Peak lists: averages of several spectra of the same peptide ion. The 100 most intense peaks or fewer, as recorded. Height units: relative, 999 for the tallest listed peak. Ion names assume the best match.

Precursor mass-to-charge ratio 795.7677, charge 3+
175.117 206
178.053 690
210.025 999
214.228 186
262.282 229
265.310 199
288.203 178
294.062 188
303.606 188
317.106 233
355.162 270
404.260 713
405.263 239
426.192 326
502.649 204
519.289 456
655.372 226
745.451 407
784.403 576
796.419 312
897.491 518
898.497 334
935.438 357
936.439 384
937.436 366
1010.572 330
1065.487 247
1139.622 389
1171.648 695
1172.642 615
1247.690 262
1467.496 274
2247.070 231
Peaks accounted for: 404.260 is y3; 519.289 is y4; 745.451 is y6; 655.372 is b5; 784.403 is b6; 897.491 is b7; 1010.572 is b8; 1139.622 is b9; 1171.648 is y10-H2O; 405.263 is y3 iso1; 898.497 is b7 iso1; 1172.642 is y10-H2O iso1
Interpretation: VRHYVELLEGTNTQLLDTRK (confidence 0.90)
Modified residues: none
Calculated mass: 2384.2812 Da
Share of listed intensity explained: 46%
Cleavages seen: 8 of 19
Species: Escherichia coli
Residues the ladder does not order: V1-V5, G10-Q14, T18-K20

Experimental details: Sample species: Escherichia coli. Acquired with HCD fragmentation.